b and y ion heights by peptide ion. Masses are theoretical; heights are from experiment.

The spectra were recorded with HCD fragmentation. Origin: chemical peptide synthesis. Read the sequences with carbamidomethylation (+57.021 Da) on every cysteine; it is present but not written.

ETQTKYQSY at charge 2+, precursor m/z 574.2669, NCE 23
mass: 182.081; intensity: 56; ion: y1
mass: 231.098; intensity: 15; ion: b2
mass: 269.113; intensity: 100; ion: y2
mass: 359.156; intensity: 6; ion: b3
mass: 397.172; intensity: 9; ion: y3
mass: 459.222; intensity: 23; ion: y7(2+)
mass: 460.204; intensity: 4; ion: b4
mass: 483.730; intensity: 10; ion: b8(2+)
mass: 509.746; intensity: 6; ion: y8(2+)
mass: 560.235; intensity: 11; ion: y4
mass: 588.299; intensity: 3; ion: b5
mass: 688.330; intensity: 27; ion: y5
mass: 751.362; intensity: 5; ion: b6
mass: 789.378; intensity: 49; ion: y6
mass: 879.421; intensity: 30; ion: b7
mass: 917.436; intensity: 29; ion: y7
mass: 966.453; intensity: 16; ion: b8

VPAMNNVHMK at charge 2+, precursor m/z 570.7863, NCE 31
mass: 147.113; intensity: 5; ion: y1
mass: 197.128; intensity: 8; ion: b2
mass: 268.166; intensity: 4; ion: b3
mass: 278.153; intensity: 10; ion: y2
mass: 399.206; intensity: 1; ion: b4
mass: 415.212; intensity: 10; ion: y3
mass: 432.213; intensity: 3; ion: b8(2+)
mass: 437.207; intensity: 3; ion: y7(2+)
mass: 472.726; intensity: 4; ion: y8(2+)
mass: 497.733; intensity: 1; ion: b9(2+)
mass: 513.249; intensity: 2; ion: b5
mass: 514.281; intensity: 3; ion: y4
mass: 521.252; intensity: 100; ion: y9(2+)
mass: 627.292; intensity: 4; ion: b6
mass: 628.324; intensity: 4; ion: y5
mass: 726.360; intensity: 2; ion: b7
mass: 742.366; intensity: 12; ion: y6
mass: 863.419; intensity: 2; ion: b8
mass: 873.407; intensity: 21; ion: y7
mass: 944.444; intensity: 30; ion: y8
mass: 994.460; intensity: 1; ion: b9
mass: 1041.497; intensity: 9; ion: y9

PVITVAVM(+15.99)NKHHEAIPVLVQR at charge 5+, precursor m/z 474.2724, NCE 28
mass: 175.119; intensity: 12; ion: y1
mass: 197.128; intensity: 29; ion: b2
mass: 201.627; intensity: 6; ion: y3(2+)
mass: 258.169; intensity: 7; ion: y4(2+)
mass: 303.178; intensity: 41; ion: y2
mass: 310.213; intensity: 7; ion: b3
mass: 356.229; intensity: 3; ion: y6(2+)
mass: 402.246; intensity: 91; ion: y3
mass: 411.260; intensity: 3; ion: b4
mass: 491.594; intensity: 2; ion: b13(3+)
mass: 510.329; intensity: 1; ion: b5
mass: 514.295; intensity: 10; ion: y13(3+)
mass: 515.330; intensity: 64; ion: y4
mass: 552.968; intensity: 100; ion: b15(3+)
mass: 581.366; intensity: 1; ion: b6
mass: 585.319; intensity: 33; ion: b16(3+)
mass: 614.398; intensity: 3; ion: y5
mass: 618.342; intensity: 8; ion: b17(3+)
mass: 711.451; intensity: 2; ion: y6
mass: 736.888; intensity: 1; ion: b13(2+)
mass: 772.406; intensity: 10; ion: b14(2+)
mass: 828.948; intensity: 31; ion: b15(2+)
mass: 877.475; intensity: 1; ion: b16(2+)
mass: 927.009; intensity: 7; ion: b17(2+)

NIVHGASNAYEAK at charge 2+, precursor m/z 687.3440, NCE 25
mass: 147.113; intensity: 11; ion: y1
mass: 218.150; intensity: 29; ion: y2
mass: 228.134; intensity: 41; ion: b2
mass: 327.203; intensity: 28; ion: b3
mass: 347.193; intensity: 7; ion: y3
mass: 464.262; intensity: 29; ion: b4
mass: 510.256; intensity: 5; ion: y4
mass: 521.283; intensity: 6; ion: b5
mass: 524.246; intensity: 100; ion: y10(2+)
mass: 573.781; intensity: 80; ion: y11(2+)
mass: 578.773; intensity: 11; ion: b11(2+)
mass: 581.293; intensity: 4; ion: y5
mass: 592.320; intensity: 5; ion: b6
mass: 695.336; intensity: 4; ion: y6
mass: 782.368; intensity: 11; ion: y7
mass: 853.405; intensity: 7; ion: y8
mass: 864.432; intensity: 16; ion: b9
mass: 910.427; intensity: 77; ion: y9
mass: 1027.496; intensity: 6; ion: b10
mass: 1047.485; intensity: 85; ion: y10
mass: 1146.554; intensity: 26; ion: y11
mass: 1156.538; intensity: 24; ion: b11
mass: 1227.575; intensity: 8; ion: b12

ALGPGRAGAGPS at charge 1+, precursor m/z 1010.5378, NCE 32
mass: 203.103; intensity: 14; ion: y2
mass: 459.220; intensity: 27; ion: y6
mass: 552.325; intensity: 100; ion: b6
mass: 615.321; intensity: 18; ion: y7
mass: 623.362; intensity: 35; ion: b7
mass: 680.384; intensity: 23; ion: b8
mass: 751.421; intensity: 38; ion: b9
mass: 769.395; intensity: 32; ion: y9
mass: 808.442; intensity: 40; ion: b10
mass: 826.417; intensity: 52; ion: y10
mass: 905.495; intensity: 42; ion: b11

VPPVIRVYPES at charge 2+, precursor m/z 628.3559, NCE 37
mass: 106.050; intensity: 2; ion: y1
mass: 197.128; intensity: 12; ion: b2
mass: 235.092; intensity: 1; ion: y2
mass: 294.181; intensity: 2; ion: b3
mass: 331.721; intensity: 1; ion: b6(2+)
mass: 332.145; intensity: 10; ion: y3
mass: 393.250; intensity: 1; ion: b4
mass: 495.209; intensity: 2; ion: y4
mass: 506.334; intensity: 1; ion: b5
mass: 530.295; intensity: 3; ion: y9(2+)
mass: 578.822; intensity: 19; ion: y10(2+)
mass: 662.435; intensity: 2; ion: b6
mass: 750.378; intensity: 2; ion: y6
mass: 761.503; intensity: 1; ion: b7
mass: 863.462; intensity: 8; ion: y7
mass: 924.567; intensity: 2; ion: b8
mass: 962.531; intensity: 9; ion: y8
mass: 1059.583; intensity: 100; ion: y9
mass: 1156.636; intensity: 4; ion: y10

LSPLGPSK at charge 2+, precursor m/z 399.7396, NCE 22
mass: 147.113; intensity: 1; ion: y1
mass: 201.123; intensity: 20; ion: b2
mass: 234.145; intensity: 1; ion: y2
mass: 298.176; intensity: 1; ion: b3
mass: 299.682; intensity: 100; ion: y6(2+)
mass: 331.198; intensity: 1; ion: y3
mass: 343.198; intensity: 5; ion: y7(2+)
mass: 388.219; intensity: 7; ion: y4
mass: 411.260; intensity: 1; ion: b4
mass: 468.282; intensity: 1; ion: b5
mass: 501.303; intensity: 3; ion: y5
mass: 598.356; intensity: 52; ion: y6
mass: 685.388; intensity: 8; ion: y7

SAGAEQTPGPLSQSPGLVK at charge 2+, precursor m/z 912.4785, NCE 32
mass: 147.113; intensity: 3; ion: y1
mass: 159.076; intensity: 2; ion: b2
mass: 216.098; intensity: 12; ion: b3
mass: 246.181; intensity: 5; ion: y2
mass: 287.135; intensity: 9; ion: b4
mass: 416.178; intensity: 8; ion: b5
mass: 416.287; intensity: 1; ion: y4
mass: 513.340; intensity: 22; ion: y5
mass: 541.814; intensity: 1; ion: y11(2+)
mass: 544.236; intensity: 4; ion: b6
mass: 590.340; intensity: 13; ion: y12(2+)
mass: 600.372; intensity: 14; ion: y6
mass: 640.864; intensity: 3; ion: y13(2+)
mass: 645.284; intensity: 10; ion: b7
mass: 728.430; intensity: 4; ion: y7
mass: 815.462; intensity: 11; ion: y8
mass: 928.546; intensity: 1; ion: y9
mass: 1009.495; intensity: 1; ion: b11
mass: 1025.599; intensity: 10; ion: y10
mass: 1082.620; intensity: 11; ion: y11
mass: 1179.673; intensity: 100; ion: y12
mass: 1280.721; intensity: 13; ion: y13
mass: 1311.618; intensity: 1; ion: b14
mass: 1408.779; intensity: 3; ion: y14
mass: 1537.822; intensity: 1; ion: y15

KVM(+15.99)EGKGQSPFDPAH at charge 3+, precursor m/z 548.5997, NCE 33
mass: 156.077; intensity: 100; ion: y1
mass: 227.114; intensity: 11; ion: y2
mass: 228.171; intensity: 4; ion: b2
mass: 293.635; intensity: 1; ion: y5(2+)
mass: 324.167; intensity: 56; ion: y3
mass: 342.161; intensity: 14; ion: y6(2+)
mass: 373.697; intensity: 1; ion: b7(2+)
mass: 375.206; intensity: 3; ion: b3
mass: 385.677; intensity: 2; ion: y7(2+)
mass: 437.726; intensity: 2; ion: b8(2+)
mass: 439.194; intensity: 9; ion: y4
mass: 481.242; intensity: 3; ion: b9(2+)
mass: 504.249; intensity: 3; ion: b4
mass: 529.769; intensity: 1; ion: b10(2+)
mass: 542.265; intensity: 1; ion: y10(2+)
mass: 561.270; intensity: 4; ion: b5
mass: 570.775; intensity: 2; ion: y11(2+)
mass: 586.262; intensity: 7; ion: y5
mass: 603.303; intensity: 4; ion: b11(2+)
mass: 635.297; intensity: 2; ion: y12(2+)
mass: 660.816; intensity: 16; ion: b12(2+)
mass: 683.315; intensity: 17; ion: y6
mass: 689.365; intensity: 2; ion: b6
mass: 708.814; intensity: 4; ion: y13(2+)
mass: 744.861; intensity: 4; ion: b14(2+)
mass: 746.387; intensity: 1; ion: b7
mass: 758.348; intensity: 2; ion: y14(2+)
mass: 770.347; intensity: 7; ion: y7
mass: 874.445; intensity: 1; ion: b8
mass: 955.427; intensity: 2; ion: y9
mass: 961.477; intensity: 2; ion: b9
mass: 1140.543; intensity: 1; ion: y11
mass: 1205.598; intensity: 1; ion: b11
mass: 1320.625; intensity: 1; ion: b12